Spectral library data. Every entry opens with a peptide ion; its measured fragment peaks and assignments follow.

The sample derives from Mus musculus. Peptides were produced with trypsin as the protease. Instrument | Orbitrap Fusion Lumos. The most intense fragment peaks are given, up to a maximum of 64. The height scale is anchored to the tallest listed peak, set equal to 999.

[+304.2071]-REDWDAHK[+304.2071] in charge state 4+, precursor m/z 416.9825
```text
105.0663/474
110.0717/999 = H immonium
120.0694/38
153.1032/30
156.0783/42
159.0914/62 = W immonium
164.0353/43
175.1197/151
181.0618/132
181.1091/59
192.0784/46
199.0730/37
201.1072/39
209.1050/93
216.0990/159
222.1584/31
229.1025/53
230.1711/40
231.0985/60
271.1765/29
294.6941/191 = y2^2
305.2174/102 = cleaved tag
308.6884/36
309.1890/90
317.2054/29
328.1714/34
330.1675/59
330.2146/65 = y3^2
346.9760/68
353.1972/227 = b3^2
387.2740/66
388.2845/96
389.2822/39
396.5396/35
451.2441/29
451.3221/404 = y1
467.7565/85
479.2535/35
503.2549/40
503.7515/679 = b5^2
518.3162/31
519.3149/64
520.3156/114
525.2709/31
539.2711/94 = b6^2
550.2711/33
551.2669/31
588.3841/46 = y2
593.8066/27
600.3445/52
615.3676/89
616.3696/249
616.8074/31
617.3690/819
688.3655/51 = b3-NH3
728.4025/31
845.3629/48
850.3710/84
851.3769/206
879.3782/29
880.3699/33
922.4178/42
1006.5049/34 = b5
1077.5125/38
```
Assignment confidence: 0.95

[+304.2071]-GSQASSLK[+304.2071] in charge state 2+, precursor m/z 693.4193
```text
110.0717/160
113.1272/72
179.1386/70
206.7145/74
230.1717/605
233.1823/99
305.2166/164 = cleaved tag
362.2366/203 = b1
388.2898/88
437.0672/77
449.2693/169 = b2
451.3225/665 = y1
549.3353/146 = a3
564.4070/208 = y2
577.3280/372 = b3
620.3733/103 = a4
648.3670/337 = b4
651.4409/223 = y3
735.4003/321 = b5
738.4738/251 = y4
804.4233/176 = b6-H2O
809.5065/265 = y5
822.4304/347 = b6
917.4965/112 = b7-H2O
935.5132/170 = b7
1000.5389/127
1024.5880/84 = y7
1081.6133/198
1156.6682/186
1212.7053/143
1213.6735/106
1224.6995/279
1229.7146/515
1230.7097/999
1416.6534/72
```
Assignment confidence: 0.99

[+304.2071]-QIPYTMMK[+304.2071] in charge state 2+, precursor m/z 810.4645
```text
174.1557/14
183.1492/25 = internal-IP-CO
211.1448/16 = internal-IP
222.1566/15
230.1713/167
233.1299/40 = internal-PY-CO
233.1811/17
248.1953/35
261.1258/44 = internal-PY
278.1552/14
305.2164/127 = cleaved tag
306.2452/16
322.2424/33
344.1664/30
362.1727/95 = internal-PYT
388.2911/40
395.2463/29
405.2804/162 = a1
406.2706/19
418.3019/52
432.2770/45
433.2755/999 = b1
451.3217/208 = y1
475.2016/24
493.2150/37 = internal-PYTM
517.3674/47
518.3666/184 = a2
522.3578/65
546.3582/376 = b2
548.2589/19
558.2888/20
582.3641/145 = y2
604.4022/24
635.4488/27
660.3322/16
713.4042/112 = y3
718.4469/66
719.4589/15
732.4955/101
770.3629/32
775.2404/14
778.4830/15
789.4882/44
803.5304/15
806.4889/62
814.4493/122 = y4
845.4056/49
858.5076/16
876.5206/24
879.5420/17
889.5118/26 = b5-H2O
902.4137/15
907.5271/55 = b5
913.4348/20
918.4497/29
919.4426/76
977.5211/47 = y5
1032.5480/19
1038.5823/23
1056.5547/28 = y6-H2O
1074.5723/301 = y6
1187.6522/37 = y7
1463.8048/32
1464.8046/51
```
Assignment confidence: 0.99

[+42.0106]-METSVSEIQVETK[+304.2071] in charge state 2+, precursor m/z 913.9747
```text
102.0555/240 = E immonium
105.0637/100
110.0718/363
120.0814/138
136.0768/160
146.0639/146 = a1
147.9667/85
167.0812/97
174.0586/406 = b1
175.1207/90
195.0773/108
212.1024/107
230.1714/648
240.1353/166
270.1490/125
282.1099/196
303.1016/530 = b2
305.2154/682 = cleaved tag
311.1722/106
323.2255/116
368.1332/94
376.2908/410
386.1405/311 = b3-H2O
388.2922/98
398.2144/95
404.1506/238 = b3
404.2827/599
418.2990/169
429.1453/112
441.2146/102
451.3210/793 = y1
455.1609/999
473.1725/573 = b4-H2O
517.3755/98
522.3471/101
552.3681/512 = y2
572.2404/363 = b5-H2O
619.4162/137
681.4128/619 = y3
718.4753/171
780.4853/333 = y4
891.5217/145
908.5396/191 = y5
1043.6191/124
1198.7804/100
1238.7112/131
```
Assignment confidence: 0.99